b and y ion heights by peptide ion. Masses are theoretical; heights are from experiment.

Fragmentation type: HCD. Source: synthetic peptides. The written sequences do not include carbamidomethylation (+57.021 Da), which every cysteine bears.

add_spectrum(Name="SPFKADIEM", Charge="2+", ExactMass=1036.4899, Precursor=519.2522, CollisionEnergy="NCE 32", peaks=[
    (150.0583, 100, "y1"),
    (185.0921, 22, "b2"),
    (279.1009, 5, "y2"),
    (323.6634, 8, "b6^2+"),
    (332.1605, 10, "b3"),
    (380.2054, 2, "b7^2+"),
    (444.7267, 1, "b8^2+"),
    (460.2554, 9, "b4"),
    (475.7362, 9, "y8^2+"),
    (531.2925, 8, "b5"),
    (646.3195, 47, "b6"),
    (706.3440, 7, "y6"),
    (759.4036, 42, "b7"),
    (853.4124, 12, "y7"),
    (888.4462, 21, "b8")
])

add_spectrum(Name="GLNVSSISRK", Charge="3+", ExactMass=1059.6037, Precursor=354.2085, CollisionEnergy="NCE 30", peaks=[
    (147.1128, 10, "y1"),
    (171.1128, 12, "b2"),
    (252.1686, 2, "y4^2+"),
    (285.1557, 3, "b3"),
    (295.6847, 7, "y5^2+"),
    (303.2139, 2, "y2"),
    (339.2007, 13, "y6^2+"),
    (388.7349, 6, "y7^2+"),
    (390.2459, 23, "y3"),
    (445.7563, 4, "y8^2+"),
    (503.3300, 14, "y4"),
    (590.3621, 30, "y5"),
    (677.3940, 100, "y6"),
    (776.4625, 2, "y7")
])

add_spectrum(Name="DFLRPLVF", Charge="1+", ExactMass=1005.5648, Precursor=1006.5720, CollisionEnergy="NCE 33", peaks=[
    (263.1026, 24, "b2"),
    (265.1547, 6, "y2"),
    (376.1867, 8, "b3"),
    (475.2915, 28, "y4"),
    (532.2878, 67, "b4"),
    (631.3926, 5, "y5"),
    (742.4246, 6, "b6"),
    (744.4767, 7, "y6"),
    (841.4930, 28, "b7"),
    (891.5451, 100, "y7")
])

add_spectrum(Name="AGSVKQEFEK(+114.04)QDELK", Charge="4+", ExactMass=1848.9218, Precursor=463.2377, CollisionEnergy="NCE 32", peaks=[
    (129.0659, 65, "b2"),
    (147.1128, 95, "y1"),
    (216.0979, 13, "b3"),
    (260.1969, 100, "y2"),
    (315.1663, 14, "b4"),
    (389.2395, 35, "y3"),
    (427.2103, 7, "y9^3+"),
    (437.7351, 16, "y6^2+"),
    (443.2613, 11, "b5"),
    (502.2564, 5, "y7^2+"),
    (504.2664, 96, "y4"),
    (568.6127, 24, "b14^3+"),
    (571.3198, 11, "b6"),
    (574.6284, 29, "y13^3+"),
    (575.7906, 9, "y8^2+"),
    (593.6355, 8, "y14^3+"),
    (609.8093, 5, "b10^2+"),
    (632.3250, 87, "y5"),
    (700.3624, 19, "b7"),
    (731.3521, 11, "b12^2+"),
    (768.3887, 36, "y11^2+"),
    (817.9229, 9, "y12^2+"),
    (847.4308, 11, "b8"),
    (874.4629, 47, "y6"),
    (976.4734, 7, "b9"),
    (1003.5055, 21, "y7")
])

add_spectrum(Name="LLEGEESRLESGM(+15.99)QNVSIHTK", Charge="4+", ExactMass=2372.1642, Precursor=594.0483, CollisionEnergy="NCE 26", peaks=[
    (147.1128, 5, "y1"),
    (227.1754, 46, "b2"),
    (248.1605, 8, "y2"),
    (293.1714, 1, "y5^2+"),
    (342.7056, 1, "y6^2+"),
    (356.2180, 6, "b3"),
    (385.2194, 8, "y3"),
    (399.7271, 1, "y7^2+"),
    (463.7563, 4, "y8^2+"),
    (498.3035, 4, "y4"),
    (537.2740, 4, "y9^2+"),
    (542.2820, 1, "b5"),
    (565.7848, 6, "y10^2+"),
    (568.2896, 4, "y15^3+"),
    (585.3355, 39, "y5"),
    (609.3008, 6, "y11^2+"),
    (611.3038, 3, "y16^3+"),
    (650.8226, 2, "b12^2+"),
    (654.3179, 4, "y17^3+"),
    (673.3251, 29, "y18^3+"),
    (673.8221, 2, "y12^2+"),
    (684.4039, 14, "y6"),
    (716.3393, 100, "y19^3+"),
    (724.3403, 2, "b13^2+"),
    (730.3641, 2, "y13^2+"),
    (743.0269, 1, "b20^3+"),
    (754.0340, 25, "y20^3+"),
    (758.3567, 1, "b7"),
    (788.3696, 2, "b14^2+"),
    (798.4468, 14, "y7"),
    (808.4147, 1, "y14^2+"),
    (845.3911, 3, "b15^2+"),
    (851.9307, 4, "y15^2+"),
    (916.4520, 6, "y16^2+"),
    (926.5054, 6, "y8"),
    (980.9733, 3, "y17^2+"),
    (1009.4840, 9, "y18^2+"),
    (1074.0052, 2, "y19^2+")
])

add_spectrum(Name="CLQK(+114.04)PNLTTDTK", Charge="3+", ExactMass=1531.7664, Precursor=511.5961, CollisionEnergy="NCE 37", peaks=[
    (147.1128, 43, "y1"),
    (248.1605, 100, "y2"),
    (274.1220, 32, "b2"),
    (363.1874, 18, "y3"),
    (402.1806, 33, "b3"),
    (445.2349, 5, "y8^2+"),
    (464.2351, 29, "y4"),
    (565.2828, 58, "y5"),
    (644.3185, 6, "b4"),
    (678.3668, 25, "y6"),
    (792.4098, 13, "y7"),
    (889.4625, 36, "y8")
])

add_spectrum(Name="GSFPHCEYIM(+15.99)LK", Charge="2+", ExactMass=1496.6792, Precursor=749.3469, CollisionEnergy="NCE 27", peaks=[
    (147.1128, 8, "y1"),
    (260.1969, 9, "y2"),
    (292.1292, 4, "b3"),
    (389.1819, 1, "b4"),
    (407.2323, 8, "y3"),
    (520.3163, 1, "y4"),
    (526.2408, 5, "b5"),
    (555.2595, 23, "y8^2+"),
    (603.7859, 100, "y9^2+"),
    (619.7521, 4, "b10^2+"),
    (677.3201, 13, "y10^2+"),
    (683.3796, 3, "y5"),
    (686.2715, 3, "b6"),
    (720.8361, 4, "y11^2+"),
    (812.4222, 4, "y6"),
    (815.3141, 3, "b7"),
    (972.4529, 18, "y7"),
    (978.3774, 4, "b8"),
    (1091.4615, 8, "b9"),
    (1109.5118, 9, "y8"),
    (1206.5646, 16, "y9"),
    (1238.4969, 5, "b10"),
    (1351.5809, 3, "b11")
])

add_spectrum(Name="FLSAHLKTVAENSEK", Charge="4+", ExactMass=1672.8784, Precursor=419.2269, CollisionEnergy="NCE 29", peaks=[
    (147.1128, 65, "y1"),
    (261.1598, 27, "b2"),
    (276.1554, 15, "y2"),
    (363.1874, 56, "y3"),
    (419.2289, 100, "b4"),
    (471.9159, 20, "y13^3+"),
    (477.2303, 61, "y4"),
    (509.6106, 18, "y14^3+"),
    (606.2729, 47, "y5"),
    (628.3357, 19, "y11^2+"),
    (663.8542, 7, "y12^2+"),
    (677.3101, 72, "y6"),
    (707.3702, 30, "y13^2+"),
    (776.3785, 15, "y7"),
    (877.4261, 20, "y8")
])

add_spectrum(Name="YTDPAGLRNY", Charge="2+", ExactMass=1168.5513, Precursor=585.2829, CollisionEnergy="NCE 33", peaks=[
    (182.0812, 2, "y1"),
    (265.1183, 8, "b2"),
    (380.1452, 5, "b3"),
    (395.7140, 22, "y7^2+"),
    (452.2252, 4, "y3"),
    (453.2274, 2, "y8^2+"),
    (565.3093, 4, "y4"),
    (622.3307, 23, "y5"),
    (693.3679, 20, "y6"),
    (790.4206, 100, "y7"),
    (905.4476, 23, "y8"),
    (1006.4952, 8, "y9")
])

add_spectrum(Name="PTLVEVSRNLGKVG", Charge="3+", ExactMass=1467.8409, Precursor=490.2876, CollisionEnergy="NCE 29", peaks=[
    (175.1077, 25, "y2"),
    (199.1077, 48, "b2"),
    (294.1792, 20, "y6^2+"),
    (303.2027, 4, "y3"),
    (312.1918, 19, "b3"),
    (360.2242, 5, "y4"),
    (411.2602, 8, "b4"),
    (465.2800, 35, "y9^2+"),
    (498.7773, 7, "b9^2+"),
    (529.8013, 35, "y10^2+"),
    (540.3028, 6, "b5"),
    (555.3193, 4, "b10^2+"),
    (579.3355, 67, "y11^2+"),
    (583.8300, 8, "b11^2+"),
    (635.8775, 100, "y12^2+"),
    (639.3712, 4, "b6"),
    (647.8775, 17, "b12^2+"),
    (686.4014, 84, "y13^2+"),
    (830.4843, 7, "y8"),
    (929.5527, 7, "y9"),
    (996.5472, 2, "b9"),
    (1058.5953, 12, "y10"),
    (1157.6637, 5, "y11"),
    (1166.6528, 2, "b11")
])

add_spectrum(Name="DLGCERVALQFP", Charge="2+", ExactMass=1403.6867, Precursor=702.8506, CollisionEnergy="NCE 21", peaks=[
    (116.0706, 32, "y1"),
    (229.1183, 5, "b2"),
    (263.1390, 54, "y2"),
    (391.1976, 6, "y3"),
    (504.2816, 5, "y4"),
    (507.7555, 6, "b9^2+"),
    (571.7848, 66, "b10^2+"),
    (588.7952, 7, "y10^2+"),
    (645.3190, 100, "b11^2+"),
    (830.3825, 4, "b7"),
    (901.4196, 11, "b8"),
    (1014.5037, 16, "b9"),
    (1142.5623, 47, "b10"),
    (1176.5830, 2, "y10"),
    (1289.6307, 23, "b11")
])